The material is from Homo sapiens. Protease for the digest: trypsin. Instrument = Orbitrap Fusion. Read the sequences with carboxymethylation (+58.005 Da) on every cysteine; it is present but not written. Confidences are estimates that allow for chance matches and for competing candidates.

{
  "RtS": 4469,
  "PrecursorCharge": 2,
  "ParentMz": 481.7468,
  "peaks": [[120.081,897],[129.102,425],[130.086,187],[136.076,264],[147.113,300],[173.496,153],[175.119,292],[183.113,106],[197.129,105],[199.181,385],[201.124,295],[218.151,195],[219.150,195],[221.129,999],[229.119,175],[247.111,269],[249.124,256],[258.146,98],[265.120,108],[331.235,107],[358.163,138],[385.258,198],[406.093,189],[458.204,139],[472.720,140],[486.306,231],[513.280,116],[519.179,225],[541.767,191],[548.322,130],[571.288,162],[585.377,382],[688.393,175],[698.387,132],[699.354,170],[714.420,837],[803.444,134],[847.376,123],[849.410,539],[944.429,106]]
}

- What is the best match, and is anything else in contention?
  ICDELIAK
Conf.: high

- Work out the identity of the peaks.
  * 147.113 = y1 +K
* 218.151 = y2 +A
* 331.235 = y3 +I
* 688.393 = y6 +DEL
* 849.410 = y7 +C
* 519.179 = b4
* 129.102 = y1-H2O
* 130.086 = y1-NH3
* 201.124 = y2-NH3
* 247.111 = a2
* 358.163 = internal-DEL
* 406.093 = internal-CDE
Probable co-eluting peptide: TFEVTPIR (2+), giving y1 175.119, b2 249.124, y3 385.258, y4 486.306, y5 585.377, y6 714.420